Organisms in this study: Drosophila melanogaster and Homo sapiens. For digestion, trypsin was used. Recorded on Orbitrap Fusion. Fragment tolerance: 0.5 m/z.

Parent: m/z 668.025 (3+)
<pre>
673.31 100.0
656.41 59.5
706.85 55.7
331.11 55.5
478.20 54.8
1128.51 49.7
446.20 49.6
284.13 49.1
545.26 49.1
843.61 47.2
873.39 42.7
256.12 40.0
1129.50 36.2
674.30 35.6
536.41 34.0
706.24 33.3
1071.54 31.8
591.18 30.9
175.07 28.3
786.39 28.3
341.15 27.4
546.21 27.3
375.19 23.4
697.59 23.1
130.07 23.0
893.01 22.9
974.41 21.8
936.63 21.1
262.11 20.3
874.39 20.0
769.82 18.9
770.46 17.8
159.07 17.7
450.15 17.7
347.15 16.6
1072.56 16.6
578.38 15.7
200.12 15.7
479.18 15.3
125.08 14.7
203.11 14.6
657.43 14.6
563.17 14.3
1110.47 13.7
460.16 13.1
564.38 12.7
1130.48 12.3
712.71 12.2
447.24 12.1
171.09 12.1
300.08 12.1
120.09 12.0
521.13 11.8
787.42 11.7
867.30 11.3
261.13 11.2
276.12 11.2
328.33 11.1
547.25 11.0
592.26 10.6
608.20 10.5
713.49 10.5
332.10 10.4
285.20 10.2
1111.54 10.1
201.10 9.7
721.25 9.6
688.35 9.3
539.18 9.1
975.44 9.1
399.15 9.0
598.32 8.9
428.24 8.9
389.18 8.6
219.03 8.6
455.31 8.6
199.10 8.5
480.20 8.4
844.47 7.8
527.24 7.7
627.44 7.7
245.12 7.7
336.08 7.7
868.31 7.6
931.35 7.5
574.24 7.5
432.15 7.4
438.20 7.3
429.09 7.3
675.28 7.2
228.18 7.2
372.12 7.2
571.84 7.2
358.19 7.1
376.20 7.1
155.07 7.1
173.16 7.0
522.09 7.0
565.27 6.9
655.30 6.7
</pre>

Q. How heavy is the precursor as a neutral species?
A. The m/z less the proton mass (1.00728), all multiplied by 3, is 2001.053 Da.

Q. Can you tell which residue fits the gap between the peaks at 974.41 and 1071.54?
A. The spacing comes out at 97.13. That corresponds to proline (P), residue mass 97.05.

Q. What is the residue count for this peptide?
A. 18 amino acid residues.

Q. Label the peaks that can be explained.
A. y(6)+ at 673.31; b(12)-H2O++ at 656.41; y(13)++ at 706.85; b(3)+ at 331.11; b(4)+ at 478.20; y(11)+ at 1128.51; y(4)+ at 446.20; y(5)+ at 545.26; y(8)+ at 873.39; y(6)+ M+1 at 674.30; y(10)++ at 536.41; y(10)+ at 1071.54; b(5)+ at 591.18; y(1)+ at 175.07; y(7)+ at 786.39; y(3)+ at 375.19; y(9)+ at 974.41; y(2)+ at 262.11; b(14)-H2O++ at 769.82; W immonium at 159.07; a(4)+ at 450.15; y(10)+ M+1 at 1072.56; b(4)+ M+1 at 479.18; b(2)+ at 203.11; b(4)-H2O+ at 460.16; y(4)+ M+1 at 447.24; F immonium at 120.09; y(7)+ M+1 at 787.42; b(5)+ M+1 at 592.26; b(6)+ at 688.35; y(9)+ M+1 at 975.44; y(2)-NH3+ at 245.12; b(8)+ at 931.35; b(5)-NH3+ at 574.24; y(3)-NH3+ at 358.19; y(3)+ M+1 at 376.20; y(6)-H2O+ at 655.30

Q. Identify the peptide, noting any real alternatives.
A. {"MAQFIPWGPTSIQVALSR": "99%"}